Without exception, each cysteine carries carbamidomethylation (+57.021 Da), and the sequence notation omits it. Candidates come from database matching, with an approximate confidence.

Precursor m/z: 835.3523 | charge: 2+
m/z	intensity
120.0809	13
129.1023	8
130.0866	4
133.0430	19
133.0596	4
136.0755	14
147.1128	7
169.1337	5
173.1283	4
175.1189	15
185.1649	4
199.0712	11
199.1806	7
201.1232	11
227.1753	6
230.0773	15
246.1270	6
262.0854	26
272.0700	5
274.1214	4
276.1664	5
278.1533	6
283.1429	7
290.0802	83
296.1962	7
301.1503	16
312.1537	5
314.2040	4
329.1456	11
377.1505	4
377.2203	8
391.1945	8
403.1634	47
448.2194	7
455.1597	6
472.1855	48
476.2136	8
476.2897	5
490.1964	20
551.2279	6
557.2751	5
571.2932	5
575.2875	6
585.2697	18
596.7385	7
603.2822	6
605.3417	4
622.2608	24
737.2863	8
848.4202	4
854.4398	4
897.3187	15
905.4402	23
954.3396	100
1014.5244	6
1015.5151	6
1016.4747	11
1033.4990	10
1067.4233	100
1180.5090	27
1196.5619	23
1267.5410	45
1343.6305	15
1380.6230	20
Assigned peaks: 175.1189 (y1 +R) | 391.1945 (y3 +SE) | 551.2279 (y4 +C) | 622.2608 (y5 +A) | 737.2863 (y6 +D) | 897.3187 (y7 +C) | 954.3396 (y8 +G) | 1067.4233 (y9 +L) | 1180.5090 (y10 +I) | 1267.5410 (y11 +S) | 1380.6230 (y12 +L) | 290.0802 (b2 +CE) | 403.1634 (b3 +L) | 490.1964 (b4 +S) | 603.2822 (b5 +I) | 272.0700 (b2-H2O) | 472.1855 (b4-H2O) | 585.2697 (b5-H2O) | 133.0430 (a1) | 262.0854 (a2) | 575.2875 (a5) | 173.1283 (int. LS-CO) | 199.1806 (int. IL-CO) | 201.1232 (int. LS) | 227.1753 (int. IL)
Peptide call: CELSILGCDACSER, very strong, 99%
PTMs: only the fixed ones
Formula: C64H108N20O26S3
Backbone bonds with an ion: 11 of 13
Source protein: High cysteine membrane protein Group 5 (GL50803_0016716, A8BE83)
Position in protein: 329-342
Organism: Giardia intestinalis

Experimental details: The sample under study is from Giardia lamblia ATCC 50803. Digestion was done with trypsin. Instrument = Q Exactive Plus; fragmentation = HCD.